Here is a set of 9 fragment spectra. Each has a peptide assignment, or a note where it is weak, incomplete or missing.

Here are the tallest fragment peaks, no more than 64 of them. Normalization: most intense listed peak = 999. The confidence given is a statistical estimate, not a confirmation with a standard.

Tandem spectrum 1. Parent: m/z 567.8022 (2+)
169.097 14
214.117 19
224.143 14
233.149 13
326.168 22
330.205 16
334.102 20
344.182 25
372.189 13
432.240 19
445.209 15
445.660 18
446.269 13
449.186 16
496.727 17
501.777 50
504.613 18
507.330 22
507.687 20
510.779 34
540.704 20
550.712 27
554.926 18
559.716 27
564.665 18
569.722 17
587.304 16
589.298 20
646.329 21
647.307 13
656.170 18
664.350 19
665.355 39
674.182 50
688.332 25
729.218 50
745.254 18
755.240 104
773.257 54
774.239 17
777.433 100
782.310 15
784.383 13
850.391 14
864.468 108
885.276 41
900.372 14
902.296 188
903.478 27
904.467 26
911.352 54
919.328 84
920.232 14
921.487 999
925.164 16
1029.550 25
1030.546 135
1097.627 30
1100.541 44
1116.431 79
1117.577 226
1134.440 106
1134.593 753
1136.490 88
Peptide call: NVGSLDKTSK[+86.0368]
Match confidence: 55%
Competing matches: NVGSLDK[+86.0368]TSK - 35%
The site of the modification is ambiguous.
Species: Mus musculus
Ion assignments, taking the likeliest candidate:
- y8, 921.487
- precursor, 1134.593
- y7, 864.468
- y6, 777.433
- y9-H2O(2+), 501.777
- y9(2+), 510.779
- y8-H2O, 903.478
- y8-NH3, 904.467
- b2, 214.117
- y5, 664.350
- y1, 233.149

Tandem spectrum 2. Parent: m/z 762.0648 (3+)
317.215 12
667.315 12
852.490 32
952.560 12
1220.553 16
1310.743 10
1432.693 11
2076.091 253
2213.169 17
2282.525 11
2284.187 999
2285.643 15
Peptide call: AHPDK[+86.0368]DWFHLVGLLHDLGK
Match confidence: 35%
Competing matches: something unlisted - 65%
Ion assignments:
- precursor, 2284.187
- y17, 2076.091
- y8, 852.490
- y18, 2213.169
- b9, 1220.553
- b10(2+), 667.315
- y3, 317.215
- b11, 1432.693

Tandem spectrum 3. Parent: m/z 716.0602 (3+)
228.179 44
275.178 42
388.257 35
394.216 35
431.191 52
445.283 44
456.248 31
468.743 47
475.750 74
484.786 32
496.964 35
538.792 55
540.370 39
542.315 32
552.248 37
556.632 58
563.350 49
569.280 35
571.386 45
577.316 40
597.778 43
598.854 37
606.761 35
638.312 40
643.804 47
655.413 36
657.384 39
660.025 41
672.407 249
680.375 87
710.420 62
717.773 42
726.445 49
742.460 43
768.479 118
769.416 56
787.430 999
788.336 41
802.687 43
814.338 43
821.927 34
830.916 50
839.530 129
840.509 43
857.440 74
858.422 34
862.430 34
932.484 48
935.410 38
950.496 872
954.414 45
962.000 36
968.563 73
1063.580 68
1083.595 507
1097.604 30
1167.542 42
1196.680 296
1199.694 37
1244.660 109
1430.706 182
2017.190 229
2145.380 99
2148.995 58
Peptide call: none found

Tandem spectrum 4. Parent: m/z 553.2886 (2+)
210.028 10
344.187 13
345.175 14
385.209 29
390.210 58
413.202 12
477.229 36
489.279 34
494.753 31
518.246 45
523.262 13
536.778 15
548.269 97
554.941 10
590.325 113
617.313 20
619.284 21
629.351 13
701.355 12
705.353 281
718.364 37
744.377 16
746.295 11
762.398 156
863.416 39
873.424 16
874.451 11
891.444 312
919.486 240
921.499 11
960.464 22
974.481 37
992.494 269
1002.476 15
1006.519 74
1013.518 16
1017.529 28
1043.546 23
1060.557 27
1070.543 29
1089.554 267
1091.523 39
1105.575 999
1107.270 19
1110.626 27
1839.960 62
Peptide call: ITEK[+86.0368]ADTNK
Match confidence: 90%
Precursor mass error: -3.3 ppm; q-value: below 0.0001; Species: Mus musculus
Ion assignments:
- precursor, 1105.575
- y7, 891.444
- y8, 992.494
- y6, 762.398
- y5, 548.269
- y8-H2O, 974.481
- y4, 477.229
- y7-H2O, 873.424
- b6, 744.377
- y3-NH3, 345.175
- b5, 629.351
- b3, 344.187

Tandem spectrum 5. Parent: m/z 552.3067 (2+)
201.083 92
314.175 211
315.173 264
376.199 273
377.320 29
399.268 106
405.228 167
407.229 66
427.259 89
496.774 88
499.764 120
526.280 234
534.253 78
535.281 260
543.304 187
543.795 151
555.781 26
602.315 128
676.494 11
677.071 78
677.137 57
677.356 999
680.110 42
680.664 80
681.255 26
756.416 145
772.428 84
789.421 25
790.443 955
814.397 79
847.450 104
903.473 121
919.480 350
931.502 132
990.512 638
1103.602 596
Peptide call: LAELSK[+86.0368]SNR
Match confidence: 90%
Precursor mass error: +0.6 ppm; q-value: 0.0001; Species: Mus musculus
Ion assignments:
- y5, 677.356
- y6, 790.443
- y8, 990.512
- precursor, 1103.602
- y7, 919.480
- y3, 376.199
- b3, 314.175
- precursor-H2O(2+), 543.304
- precursor-NH3(2+), 543.795
- b4, 427.259
- y6-H2O, 772.428

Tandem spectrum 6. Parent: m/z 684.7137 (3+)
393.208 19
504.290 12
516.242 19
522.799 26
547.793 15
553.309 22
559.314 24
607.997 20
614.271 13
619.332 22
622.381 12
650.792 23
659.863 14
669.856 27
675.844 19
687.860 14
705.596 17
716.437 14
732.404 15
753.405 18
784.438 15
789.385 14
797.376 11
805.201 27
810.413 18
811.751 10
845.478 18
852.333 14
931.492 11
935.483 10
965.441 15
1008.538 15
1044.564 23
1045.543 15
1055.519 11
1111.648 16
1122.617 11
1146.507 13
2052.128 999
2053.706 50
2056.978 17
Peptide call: GRPATK[+86.0368]SFLYEIVSNKR
Match confidence: 35%
Competing matches: something unlisted - 65%
Ion assignments:
- y11-NH3(2+), 669.856
- b9(2+), 522.799
- b9, 1044.564
- y7, 845.478
- b7, 784.438
- y8, 1008.538
- y6, 716.437
- y4, 504.290
- b8, 931.492

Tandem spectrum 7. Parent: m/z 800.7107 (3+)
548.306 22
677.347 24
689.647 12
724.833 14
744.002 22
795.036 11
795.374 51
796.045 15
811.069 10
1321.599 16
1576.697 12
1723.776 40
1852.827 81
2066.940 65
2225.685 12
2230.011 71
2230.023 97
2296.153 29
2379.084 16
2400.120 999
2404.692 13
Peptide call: AVYK[+86.0368]EFQQSNWHTVGC[+57.0215]GFR
Match confidence: 40%
Competing matches: something unlisted - 60%
Ion assignments:
- precursor, 2400.120
- y15, 1852.827
- y17, 2230.011
- y16, 2066.940
- y14, 1723.776
- b5, 677.347
- y17(3+), 744.002
- b4, 548.306
- y12(2+), 724.833
- y13, 1576.697
- precursor-NH3(3+), 795.036

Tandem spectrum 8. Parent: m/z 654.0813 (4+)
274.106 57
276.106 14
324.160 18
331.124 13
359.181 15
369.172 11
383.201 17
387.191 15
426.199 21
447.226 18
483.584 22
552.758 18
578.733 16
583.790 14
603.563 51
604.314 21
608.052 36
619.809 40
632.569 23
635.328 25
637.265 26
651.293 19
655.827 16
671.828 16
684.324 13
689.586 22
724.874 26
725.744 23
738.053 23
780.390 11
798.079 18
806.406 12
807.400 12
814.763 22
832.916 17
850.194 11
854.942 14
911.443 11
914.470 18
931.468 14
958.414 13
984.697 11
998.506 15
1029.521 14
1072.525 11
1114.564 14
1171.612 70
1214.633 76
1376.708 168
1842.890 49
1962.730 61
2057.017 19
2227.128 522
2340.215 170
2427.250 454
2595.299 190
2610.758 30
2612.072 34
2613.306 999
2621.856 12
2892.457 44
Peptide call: GESLGIK[+86.0368]HEEAPGHRPTTNPNASK
Match confidence: 40%
Competing matches: something unlisted - 60%
Ion assignments:
- precursor, 2613.306
- y20, 2227.128
- y22, 2427.250
- y21, 2340.215
- y13, 1376.708
- b3, 274.106
- y17, 1842.890
- b5-H2O, 426.199
- y18, 2057.017
- b4, 387.191
- b10(2+), 583.790
- y15-NH3(2+), 780.390

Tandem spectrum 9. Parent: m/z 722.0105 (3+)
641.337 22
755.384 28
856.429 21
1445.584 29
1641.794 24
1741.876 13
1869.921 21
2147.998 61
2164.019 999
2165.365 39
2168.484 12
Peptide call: YMEVHEK[+86.0368]ASFTNSELHR
Match confidence: 35%
Competing matches: something unlisted - 65%
Ion assignments:
- precursor, 2164.019
- y6, 755.384
- y13, 1641.794
- y5, 641.337
- y7, 856.429
- y15, 1869.921

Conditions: The origin of the sample is Mus musculus. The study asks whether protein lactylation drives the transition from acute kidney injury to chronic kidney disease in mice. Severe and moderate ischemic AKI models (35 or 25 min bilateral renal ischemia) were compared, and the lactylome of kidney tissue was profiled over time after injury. The digestion used trypsin. MS instrument: timsTOF Pro. Multiply charged fragments may be listed at their singly charged m/z, since the data were charge-deconvoluted.